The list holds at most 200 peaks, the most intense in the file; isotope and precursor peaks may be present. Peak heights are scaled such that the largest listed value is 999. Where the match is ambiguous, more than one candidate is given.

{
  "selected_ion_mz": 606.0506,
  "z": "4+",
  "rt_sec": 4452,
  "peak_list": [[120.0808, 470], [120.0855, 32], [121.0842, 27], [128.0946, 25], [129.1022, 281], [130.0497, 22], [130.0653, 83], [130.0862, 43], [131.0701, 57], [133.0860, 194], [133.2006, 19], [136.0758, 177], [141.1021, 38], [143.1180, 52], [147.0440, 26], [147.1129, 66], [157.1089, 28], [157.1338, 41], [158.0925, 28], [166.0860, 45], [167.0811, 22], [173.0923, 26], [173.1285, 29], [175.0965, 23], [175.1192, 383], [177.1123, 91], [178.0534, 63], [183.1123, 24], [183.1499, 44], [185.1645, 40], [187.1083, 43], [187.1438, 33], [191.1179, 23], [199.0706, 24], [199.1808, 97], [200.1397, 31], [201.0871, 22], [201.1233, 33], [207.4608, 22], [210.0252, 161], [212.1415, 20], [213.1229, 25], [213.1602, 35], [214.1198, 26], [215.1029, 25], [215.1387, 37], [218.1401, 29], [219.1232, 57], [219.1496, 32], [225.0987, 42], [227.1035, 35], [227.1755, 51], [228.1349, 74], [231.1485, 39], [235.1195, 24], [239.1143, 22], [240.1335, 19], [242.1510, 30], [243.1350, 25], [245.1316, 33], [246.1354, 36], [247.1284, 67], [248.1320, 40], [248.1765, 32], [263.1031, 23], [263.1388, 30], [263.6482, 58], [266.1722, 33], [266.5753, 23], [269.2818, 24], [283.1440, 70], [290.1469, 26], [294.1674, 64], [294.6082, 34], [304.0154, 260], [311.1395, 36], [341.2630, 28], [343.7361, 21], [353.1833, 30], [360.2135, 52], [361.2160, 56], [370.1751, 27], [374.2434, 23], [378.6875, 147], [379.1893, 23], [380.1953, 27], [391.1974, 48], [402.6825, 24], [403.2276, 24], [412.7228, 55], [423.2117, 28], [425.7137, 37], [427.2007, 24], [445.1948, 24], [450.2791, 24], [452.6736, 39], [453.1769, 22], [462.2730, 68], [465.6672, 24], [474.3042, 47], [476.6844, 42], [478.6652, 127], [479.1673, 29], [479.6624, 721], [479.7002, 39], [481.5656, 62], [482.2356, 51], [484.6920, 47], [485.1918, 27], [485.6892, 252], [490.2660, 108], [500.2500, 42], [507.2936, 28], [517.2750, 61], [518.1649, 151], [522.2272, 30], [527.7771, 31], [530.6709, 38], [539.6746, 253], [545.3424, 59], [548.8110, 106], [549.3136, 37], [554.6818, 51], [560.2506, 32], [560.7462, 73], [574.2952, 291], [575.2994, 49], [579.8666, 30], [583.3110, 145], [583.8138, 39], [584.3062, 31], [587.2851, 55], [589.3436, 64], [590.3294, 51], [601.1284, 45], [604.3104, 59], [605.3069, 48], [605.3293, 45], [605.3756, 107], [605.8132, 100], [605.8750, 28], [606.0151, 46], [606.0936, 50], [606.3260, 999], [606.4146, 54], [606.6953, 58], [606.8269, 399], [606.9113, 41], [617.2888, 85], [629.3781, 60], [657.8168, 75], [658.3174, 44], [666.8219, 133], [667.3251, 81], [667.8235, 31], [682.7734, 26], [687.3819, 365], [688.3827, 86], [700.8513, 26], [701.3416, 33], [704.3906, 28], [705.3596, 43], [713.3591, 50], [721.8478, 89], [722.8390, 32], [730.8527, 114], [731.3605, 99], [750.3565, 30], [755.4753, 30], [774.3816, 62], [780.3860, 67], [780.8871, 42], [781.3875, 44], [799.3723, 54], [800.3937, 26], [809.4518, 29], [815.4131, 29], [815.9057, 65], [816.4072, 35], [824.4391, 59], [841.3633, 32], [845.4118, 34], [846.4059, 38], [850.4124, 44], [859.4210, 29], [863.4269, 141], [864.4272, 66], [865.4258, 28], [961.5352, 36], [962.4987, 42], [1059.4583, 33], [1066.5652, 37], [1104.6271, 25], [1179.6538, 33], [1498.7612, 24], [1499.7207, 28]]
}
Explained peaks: -
Top hit: unassigned

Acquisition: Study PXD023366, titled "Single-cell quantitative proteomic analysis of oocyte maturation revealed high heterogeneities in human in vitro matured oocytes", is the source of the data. Source organism: Homo sapiens. Protein cleavage by trypsin. Instrument: Q Exactive HF; fragmentation: HCD.